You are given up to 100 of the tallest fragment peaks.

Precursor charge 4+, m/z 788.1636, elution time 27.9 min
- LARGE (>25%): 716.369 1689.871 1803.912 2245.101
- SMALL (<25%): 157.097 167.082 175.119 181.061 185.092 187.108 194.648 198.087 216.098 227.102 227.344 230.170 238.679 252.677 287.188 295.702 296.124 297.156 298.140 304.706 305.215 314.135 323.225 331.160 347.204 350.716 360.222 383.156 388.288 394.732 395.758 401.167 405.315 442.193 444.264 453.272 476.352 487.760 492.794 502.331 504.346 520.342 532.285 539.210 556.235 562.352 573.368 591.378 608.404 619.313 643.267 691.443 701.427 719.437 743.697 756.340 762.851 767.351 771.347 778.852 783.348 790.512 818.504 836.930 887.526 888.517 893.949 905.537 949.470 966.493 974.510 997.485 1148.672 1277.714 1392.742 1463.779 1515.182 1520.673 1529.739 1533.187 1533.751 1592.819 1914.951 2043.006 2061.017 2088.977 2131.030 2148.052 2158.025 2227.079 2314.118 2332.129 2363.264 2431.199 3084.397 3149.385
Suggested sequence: K[TMTpro]ASQVSPSEQNPEADEK[TMTpro]PSGQATR 70%; else [TMTpro]-KASQVSPSEQNPEADEK[TMTpro]PSGQATR 30%
Measured neutral mass: 3148.625 Da
Peak annotations (top candidate): 175.12 y1+, 347.20 y3+, 532.29 y5+, 619.31 y6+, 716.37 y7+, 1148.67 y8+, 1277.71 y9+, 1392.74 y10+, 1463.78 y11+, 1592.82 y12+, 1689.87 y13+, 1803.91 y14+, 966.49 y15++, 2061.02 y16+, 2148.05 y17+, 2245.10 y18+, 2332.13 y19+, 2431.20 y20+, 504.35 b2+, 252.68 b2++, 591.38 b3+, 719.44 b4+, 360.22 b4++, 818.50 b5+, 905.54 b6+, 453.27 b6++, 836.93 y13-NH3++, 893.95 y14-NH3++, 1914.95 y15-NH3+, 2043.01 y16-H2O+, 2131.03 y17-NH3+, 2227.08 y18-H2O+, 2314.12 y19-H2O+, 573.37 b3-H2O+, 287.19 b3-H2O++, 701.43 b4-H2O+, 887.53 b6-H2O+, 888.52 b6-NH3+, 444.26 b6-H2O++, 492.79 b7-H2O++, 405.32 a1+, 476.35 a2+, 691.44 a4+, 790.51 a5+, 157.10 SP-CO internal, 167.08 SP-H2O internal, 185.09 SP internal, 187.11 VS internal, 198.09 SQ-H2O internal, 216.10 SQ internal, 227.10 PE internal, 296.12 PSE-H2O internal, 298.14 PEA internal, 314.14 PSE internal, 401.17 SPSE internal, 442.19 PSEQ internal, 556.24 PSEQN internal, 562.35 EK[TMTpro] internal, 974.51 PEADEK[TMTpro] internal, 305.22 cleaved tag

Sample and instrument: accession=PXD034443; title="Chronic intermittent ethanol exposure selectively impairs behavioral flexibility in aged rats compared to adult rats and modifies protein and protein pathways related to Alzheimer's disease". Sample source (organism): Rattus norvegicus. Conditions of this sample: material: hippocampus; time: young adult (8 weeks old at start); tmt mix: ethanol gavage and water gavage rats; fraction: 13. Protease for the digest: trypsin. Instrument = Q Exactive HF.